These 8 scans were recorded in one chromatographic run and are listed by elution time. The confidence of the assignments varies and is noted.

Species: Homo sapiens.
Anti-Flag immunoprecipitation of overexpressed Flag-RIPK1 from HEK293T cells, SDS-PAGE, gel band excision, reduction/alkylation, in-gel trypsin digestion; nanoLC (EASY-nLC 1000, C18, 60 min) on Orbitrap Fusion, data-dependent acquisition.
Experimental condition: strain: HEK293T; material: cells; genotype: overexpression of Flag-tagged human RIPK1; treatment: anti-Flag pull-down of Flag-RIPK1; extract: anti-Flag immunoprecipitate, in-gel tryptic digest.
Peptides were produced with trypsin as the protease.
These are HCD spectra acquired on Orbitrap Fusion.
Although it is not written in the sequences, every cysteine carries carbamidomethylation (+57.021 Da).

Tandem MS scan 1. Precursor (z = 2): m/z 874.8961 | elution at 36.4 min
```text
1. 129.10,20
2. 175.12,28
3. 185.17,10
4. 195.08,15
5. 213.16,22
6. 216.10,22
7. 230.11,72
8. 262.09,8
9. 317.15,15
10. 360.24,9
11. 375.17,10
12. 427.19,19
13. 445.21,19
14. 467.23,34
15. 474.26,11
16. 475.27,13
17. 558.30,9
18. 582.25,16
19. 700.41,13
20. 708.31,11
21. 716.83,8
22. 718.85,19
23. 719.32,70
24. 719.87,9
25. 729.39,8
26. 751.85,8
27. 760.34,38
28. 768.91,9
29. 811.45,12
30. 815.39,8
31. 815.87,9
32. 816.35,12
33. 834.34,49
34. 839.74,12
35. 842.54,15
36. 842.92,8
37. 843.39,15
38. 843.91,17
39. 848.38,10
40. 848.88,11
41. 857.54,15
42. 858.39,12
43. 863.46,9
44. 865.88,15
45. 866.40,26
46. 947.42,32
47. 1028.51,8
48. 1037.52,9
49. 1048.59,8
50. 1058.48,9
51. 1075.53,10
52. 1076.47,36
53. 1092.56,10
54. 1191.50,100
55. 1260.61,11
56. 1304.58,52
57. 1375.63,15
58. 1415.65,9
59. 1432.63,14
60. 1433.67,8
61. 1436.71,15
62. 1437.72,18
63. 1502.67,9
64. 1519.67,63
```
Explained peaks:
1191.50: y9
230.11: b2
719.32: y5
1519.67: y12
1304.58: y10
834.34: y6
760.34: y12++
1076.47: y8
467.23: y3
947.42: y7
175.12: y1
216.10: internal-QS
445.21: b4
427.19: b4-H2O
582.25: y4
865.88: parent-H2O++
317.15: b3
1432.63: y11
708.31: y11-NH3++
558.30: b5
716.83: y11++
First choice: TQSQIDEIDHDYER
Confidence in the match: 99%
Peptide ends: one end was not made by the enzyme

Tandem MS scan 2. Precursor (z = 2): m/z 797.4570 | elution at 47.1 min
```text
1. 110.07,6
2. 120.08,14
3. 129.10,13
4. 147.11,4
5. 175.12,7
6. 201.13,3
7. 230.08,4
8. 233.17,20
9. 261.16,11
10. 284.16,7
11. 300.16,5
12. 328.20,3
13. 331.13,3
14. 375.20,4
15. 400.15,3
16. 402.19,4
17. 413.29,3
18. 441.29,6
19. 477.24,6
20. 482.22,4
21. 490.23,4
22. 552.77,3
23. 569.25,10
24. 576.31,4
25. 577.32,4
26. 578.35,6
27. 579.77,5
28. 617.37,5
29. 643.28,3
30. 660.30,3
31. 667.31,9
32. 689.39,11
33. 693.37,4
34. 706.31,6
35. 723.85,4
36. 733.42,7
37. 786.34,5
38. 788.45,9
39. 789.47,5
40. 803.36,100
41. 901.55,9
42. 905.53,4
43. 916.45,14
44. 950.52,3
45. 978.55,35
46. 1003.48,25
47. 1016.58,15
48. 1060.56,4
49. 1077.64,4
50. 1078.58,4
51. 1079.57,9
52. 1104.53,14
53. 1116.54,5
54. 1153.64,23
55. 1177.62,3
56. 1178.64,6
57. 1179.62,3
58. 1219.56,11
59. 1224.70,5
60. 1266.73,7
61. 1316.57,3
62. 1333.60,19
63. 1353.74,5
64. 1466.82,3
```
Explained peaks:
1153.64: y11
1016.58: y10
689.39: y7
901.55: y9
788.45: y8
175.12: y1
733.42: y14++
1266.73: y12
110.07: immonium H
477.24: y5
578.35: b5
441.29: b4
905.53: b8
693.37: b6
577.32: y11++
576.31: y6
413.29: a4
328.20: b3
First choice: KAQIHDLVLVGGSTR
Confidence in the match: 99%
Peptide ends: one end was not made by the enzyme

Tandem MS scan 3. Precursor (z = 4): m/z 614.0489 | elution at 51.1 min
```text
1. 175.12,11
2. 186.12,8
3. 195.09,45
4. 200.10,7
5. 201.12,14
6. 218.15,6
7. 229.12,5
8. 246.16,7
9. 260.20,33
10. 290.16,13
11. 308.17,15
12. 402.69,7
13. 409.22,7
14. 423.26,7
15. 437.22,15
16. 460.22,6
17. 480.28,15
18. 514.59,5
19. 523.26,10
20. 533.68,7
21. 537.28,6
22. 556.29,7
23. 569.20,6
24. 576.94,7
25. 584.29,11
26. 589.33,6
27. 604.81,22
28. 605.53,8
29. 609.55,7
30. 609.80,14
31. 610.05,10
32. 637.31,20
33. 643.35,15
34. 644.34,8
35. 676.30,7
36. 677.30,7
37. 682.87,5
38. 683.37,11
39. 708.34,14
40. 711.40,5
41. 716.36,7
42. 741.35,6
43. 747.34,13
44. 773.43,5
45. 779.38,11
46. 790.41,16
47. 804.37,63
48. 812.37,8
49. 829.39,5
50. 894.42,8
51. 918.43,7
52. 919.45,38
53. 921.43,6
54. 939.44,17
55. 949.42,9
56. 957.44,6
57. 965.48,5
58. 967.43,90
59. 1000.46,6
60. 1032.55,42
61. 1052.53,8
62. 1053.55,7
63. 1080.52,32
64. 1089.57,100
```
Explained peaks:
1089.57: b9-NH3
637.31: y5
708.34: y6
609.80: parent-NH3++++
779.38: y7
175.12: y1
610.05: parent-NH3++++ M+1
523.26: y4
894.42: y8
609.55: parent-H2O++++
246.16: y2
409.22: y3
957.44: b17-NH3++
829.39: b14-NH3++
First choice: QLFHPEQLITGKEDAANNYAR plus a potassium ion in place of a proton (+37.956 Da), site not determined
Confidence in the match: 40%
Could also be: none of these (60%)

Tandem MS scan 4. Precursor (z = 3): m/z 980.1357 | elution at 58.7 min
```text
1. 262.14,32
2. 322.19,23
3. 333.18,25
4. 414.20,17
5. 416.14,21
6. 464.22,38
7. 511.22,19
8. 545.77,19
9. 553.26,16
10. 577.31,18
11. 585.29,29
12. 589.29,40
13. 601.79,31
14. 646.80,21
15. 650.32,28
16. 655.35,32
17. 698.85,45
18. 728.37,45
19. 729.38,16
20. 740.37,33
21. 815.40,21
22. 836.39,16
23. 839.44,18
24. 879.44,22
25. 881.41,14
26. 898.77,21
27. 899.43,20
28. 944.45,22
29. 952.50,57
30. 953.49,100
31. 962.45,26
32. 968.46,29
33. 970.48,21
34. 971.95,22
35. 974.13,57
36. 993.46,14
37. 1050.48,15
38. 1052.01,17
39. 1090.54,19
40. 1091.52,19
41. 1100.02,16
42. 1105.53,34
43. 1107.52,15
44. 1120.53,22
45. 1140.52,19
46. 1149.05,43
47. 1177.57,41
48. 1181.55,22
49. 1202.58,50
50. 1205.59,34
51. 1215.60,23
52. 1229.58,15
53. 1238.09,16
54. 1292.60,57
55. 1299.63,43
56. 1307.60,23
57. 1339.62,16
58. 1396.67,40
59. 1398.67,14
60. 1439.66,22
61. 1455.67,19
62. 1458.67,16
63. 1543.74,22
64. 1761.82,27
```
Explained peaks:
974.13: parent-H2O+++
1292.60: y11
1149.05: y19++
1177.57: y10
1396.67: y24-NH3++
589.29: y10++
464.22: y4
1205.59: y20++
740.37: y6
262.14: y2
1761.82: b15
333.18: y3
1181.55: b20++
1120.53: y18++
646.80: y11++
416.14: b4
898.77: y23+++
1090.54: y9
1455.67: y12
1140.52: y19-NH3++
511.22: b5-H2O
545.77: y9++
577.31: y5
839.44: y7
1052.01: y17++
1238.09: b21++
836.39: b8
1100.02: b19++
1229.58: b21-NH3++
1050.48: b18++
881.41: b15++
993.46: b17++
First choice: EDGNILGHKLEYNYN(+0.98)SHNVYIMADK
Confidence in the match: 99%

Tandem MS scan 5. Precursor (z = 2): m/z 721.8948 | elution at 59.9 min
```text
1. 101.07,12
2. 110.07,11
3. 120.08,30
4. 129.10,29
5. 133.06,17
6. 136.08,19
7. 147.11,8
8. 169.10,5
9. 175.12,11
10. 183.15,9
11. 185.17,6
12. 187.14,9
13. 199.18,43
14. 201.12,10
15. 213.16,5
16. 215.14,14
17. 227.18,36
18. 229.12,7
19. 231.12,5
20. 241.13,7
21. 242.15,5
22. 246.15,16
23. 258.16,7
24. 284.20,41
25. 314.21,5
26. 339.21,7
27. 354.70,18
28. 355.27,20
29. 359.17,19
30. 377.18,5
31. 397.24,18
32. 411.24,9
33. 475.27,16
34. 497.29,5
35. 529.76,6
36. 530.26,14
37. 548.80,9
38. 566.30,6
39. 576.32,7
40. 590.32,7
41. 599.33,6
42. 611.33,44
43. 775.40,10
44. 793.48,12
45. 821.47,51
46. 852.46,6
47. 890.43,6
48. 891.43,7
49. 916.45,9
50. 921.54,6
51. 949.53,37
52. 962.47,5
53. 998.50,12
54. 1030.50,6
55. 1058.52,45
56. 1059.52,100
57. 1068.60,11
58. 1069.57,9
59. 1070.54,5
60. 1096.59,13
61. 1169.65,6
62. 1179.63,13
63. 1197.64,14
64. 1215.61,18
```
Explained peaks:
821.47: b8
611.33: b6
949.53: b9
120.08: immonium F
359.17: internal-QFT-H2O
354.70: b7++
133.06: y1
475.27: b9++
246.15: y2
1197.64: b11
1096.59: b10
1179.63: b11-H2O
101.07: immonium Q
1068.60: a10
548.80: b10++
411.24: b8++
229.12: y2-NH3
590.32: b11-H2O++
258.16: b2
241.13: b2-NH3
339.21: internal-PIQ
1169.65: a11
599.33: b11++
921.54: a9
497.29: b5
377.18: internal-QFT
First choice: TRPAANPIQFTLN
Confidence in the match: 99%
Peptide ends: one end was not made by the enzyme

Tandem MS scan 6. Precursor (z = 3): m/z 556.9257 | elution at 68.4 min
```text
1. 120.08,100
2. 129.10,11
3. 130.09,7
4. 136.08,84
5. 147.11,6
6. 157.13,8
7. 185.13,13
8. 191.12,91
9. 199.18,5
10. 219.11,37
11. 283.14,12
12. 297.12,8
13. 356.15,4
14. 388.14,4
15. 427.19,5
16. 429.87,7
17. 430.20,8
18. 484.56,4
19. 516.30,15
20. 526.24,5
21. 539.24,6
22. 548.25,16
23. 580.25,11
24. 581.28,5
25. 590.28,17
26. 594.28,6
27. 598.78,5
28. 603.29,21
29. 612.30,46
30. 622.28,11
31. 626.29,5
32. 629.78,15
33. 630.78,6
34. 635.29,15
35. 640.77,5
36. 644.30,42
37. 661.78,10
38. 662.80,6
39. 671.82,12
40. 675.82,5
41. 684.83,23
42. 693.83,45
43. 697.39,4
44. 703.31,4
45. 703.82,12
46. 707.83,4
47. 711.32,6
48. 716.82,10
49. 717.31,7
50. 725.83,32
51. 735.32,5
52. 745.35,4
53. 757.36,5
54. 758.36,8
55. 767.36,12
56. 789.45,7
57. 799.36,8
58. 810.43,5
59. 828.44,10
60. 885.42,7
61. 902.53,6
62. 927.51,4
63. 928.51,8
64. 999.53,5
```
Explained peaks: -
First choice: none found

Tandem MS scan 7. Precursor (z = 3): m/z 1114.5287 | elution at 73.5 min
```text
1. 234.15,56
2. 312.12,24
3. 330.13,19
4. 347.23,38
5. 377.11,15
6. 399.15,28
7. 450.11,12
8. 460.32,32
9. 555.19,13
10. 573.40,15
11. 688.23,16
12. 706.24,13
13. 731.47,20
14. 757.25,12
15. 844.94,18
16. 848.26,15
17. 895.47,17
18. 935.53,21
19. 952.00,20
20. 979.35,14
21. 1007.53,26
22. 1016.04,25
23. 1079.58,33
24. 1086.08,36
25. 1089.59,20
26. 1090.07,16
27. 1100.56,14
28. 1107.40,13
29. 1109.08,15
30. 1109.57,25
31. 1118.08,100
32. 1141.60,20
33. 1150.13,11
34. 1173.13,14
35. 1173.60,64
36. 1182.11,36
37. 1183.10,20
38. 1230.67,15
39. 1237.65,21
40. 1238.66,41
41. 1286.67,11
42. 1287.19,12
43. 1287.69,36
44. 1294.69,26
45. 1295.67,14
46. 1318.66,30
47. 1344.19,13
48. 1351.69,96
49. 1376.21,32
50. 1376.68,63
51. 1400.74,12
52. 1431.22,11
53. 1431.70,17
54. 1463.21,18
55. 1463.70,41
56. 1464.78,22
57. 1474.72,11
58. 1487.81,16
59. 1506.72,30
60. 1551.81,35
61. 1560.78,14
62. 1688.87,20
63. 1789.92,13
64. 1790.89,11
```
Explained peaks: -
First choice: unidentified

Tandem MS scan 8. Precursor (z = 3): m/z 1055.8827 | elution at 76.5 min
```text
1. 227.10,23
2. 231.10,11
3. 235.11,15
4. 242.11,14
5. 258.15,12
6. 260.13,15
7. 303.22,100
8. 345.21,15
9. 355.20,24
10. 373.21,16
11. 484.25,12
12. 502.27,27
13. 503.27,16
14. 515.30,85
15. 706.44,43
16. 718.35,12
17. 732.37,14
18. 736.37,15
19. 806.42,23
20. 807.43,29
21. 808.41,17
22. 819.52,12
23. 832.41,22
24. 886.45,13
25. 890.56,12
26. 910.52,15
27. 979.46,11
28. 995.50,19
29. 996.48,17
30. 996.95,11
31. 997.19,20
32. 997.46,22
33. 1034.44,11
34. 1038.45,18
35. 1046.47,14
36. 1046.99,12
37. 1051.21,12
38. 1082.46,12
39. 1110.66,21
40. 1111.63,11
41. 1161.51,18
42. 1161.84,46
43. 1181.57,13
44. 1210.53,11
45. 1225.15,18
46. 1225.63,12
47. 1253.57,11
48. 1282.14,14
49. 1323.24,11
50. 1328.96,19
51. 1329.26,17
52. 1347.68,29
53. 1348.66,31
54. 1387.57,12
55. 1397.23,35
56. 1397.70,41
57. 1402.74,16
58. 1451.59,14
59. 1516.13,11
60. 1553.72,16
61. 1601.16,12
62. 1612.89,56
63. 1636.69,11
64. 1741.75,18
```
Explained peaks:
1612.89: y14
706.44: y6
1397.23: y26++
1347.68: y25++
355.20: b4-H2O
1110.66: y10
373.21: b4
1553.72: b16
1402.74: y12
345.21: y6-NH3++
260.13: b3
242.11: b3-H2O
1282.14: y24++
819.52: y7
718.35: b7
890.56: y8
1034.44: b11
First choice: TTGIVMDSGDGVT(-18.01)HTVPIYEGYALPHAILR
Confidence in the match: 15%
Could also be: TTGIVMDSGDGVTHT(-18.01)VPIYEGYALPHAILR (15%); TTGIVMDSGD(-18.01)GVTHTVPIYEGYALPHAILR (5%); none of these (65%)
These differ only in where the modification sits.